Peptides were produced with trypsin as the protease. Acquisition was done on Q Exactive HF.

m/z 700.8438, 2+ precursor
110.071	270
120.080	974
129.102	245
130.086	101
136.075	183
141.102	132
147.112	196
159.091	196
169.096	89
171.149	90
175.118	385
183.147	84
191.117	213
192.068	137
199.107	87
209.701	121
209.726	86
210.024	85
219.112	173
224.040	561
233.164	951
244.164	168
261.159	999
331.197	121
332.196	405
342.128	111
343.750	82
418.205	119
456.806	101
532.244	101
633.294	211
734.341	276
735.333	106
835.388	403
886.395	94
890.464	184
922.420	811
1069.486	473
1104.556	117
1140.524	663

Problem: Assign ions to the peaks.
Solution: 175.118 (y1 +R) | 418.205 (y4 +GGE) | 532.244 (y5 +N) | 633.294 (y6 +T) | 734.341 (y7 +T) | 835.388 (y8 +T) | 922.420 (y9 +S) | 1069.486 (y10 +F) | 1140.524 (y11 +A) | 261.159 (b2 +LF) | 332.196 (b3 +A) | 233.164 (a2) | 191.117 (FA-CO internal) | 219.112 (FA internal) | 120.080 (imm. F)

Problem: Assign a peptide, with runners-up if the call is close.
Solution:
1) LFAFSTTTNGGER	firm

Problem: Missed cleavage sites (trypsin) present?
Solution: None were missed.

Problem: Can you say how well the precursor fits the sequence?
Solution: The m/z should be 700.8439 in theory, so the error is -0.1 ppm.